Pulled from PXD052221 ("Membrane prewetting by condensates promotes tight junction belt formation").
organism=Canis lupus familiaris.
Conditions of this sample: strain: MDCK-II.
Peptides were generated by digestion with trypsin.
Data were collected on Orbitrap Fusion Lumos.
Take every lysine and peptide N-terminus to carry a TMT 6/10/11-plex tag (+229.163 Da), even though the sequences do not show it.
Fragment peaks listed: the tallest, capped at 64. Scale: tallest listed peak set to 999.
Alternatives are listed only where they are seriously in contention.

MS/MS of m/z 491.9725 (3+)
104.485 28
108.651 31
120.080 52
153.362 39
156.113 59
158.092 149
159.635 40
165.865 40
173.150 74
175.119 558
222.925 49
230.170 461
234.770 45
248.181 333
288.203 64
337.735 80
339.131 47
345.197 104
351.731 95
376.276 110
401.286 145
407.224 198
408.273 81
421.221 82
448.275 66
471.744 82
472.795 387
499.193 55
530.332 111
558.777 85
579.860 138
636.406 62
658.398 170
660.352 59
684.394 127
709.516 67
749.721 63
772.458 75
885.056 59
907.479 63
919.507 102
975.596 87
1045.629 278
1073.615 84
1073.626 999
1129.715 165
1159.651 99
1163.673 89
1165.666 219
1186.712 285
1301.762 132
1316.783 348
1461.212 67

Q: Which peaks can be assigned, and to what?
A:
y1-NH3 158.092
y1 175.119
cleaved tag 230.170
y2 288.203
b1 345.197
b2^2 351.731
y3 401.286
b3^2 408.273
b4^2 472.795
y4 530.332
y6 772.458
a5 1045.629
b5 1073.626
y7 1129.715
b6 1186.712

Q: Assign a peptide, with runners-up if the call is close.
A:
1. DKLEEILR: 0.95

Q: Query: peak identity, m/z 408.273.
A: m/z 408.273, ion b3^2, the first 3 residues (DKL), charge 2+.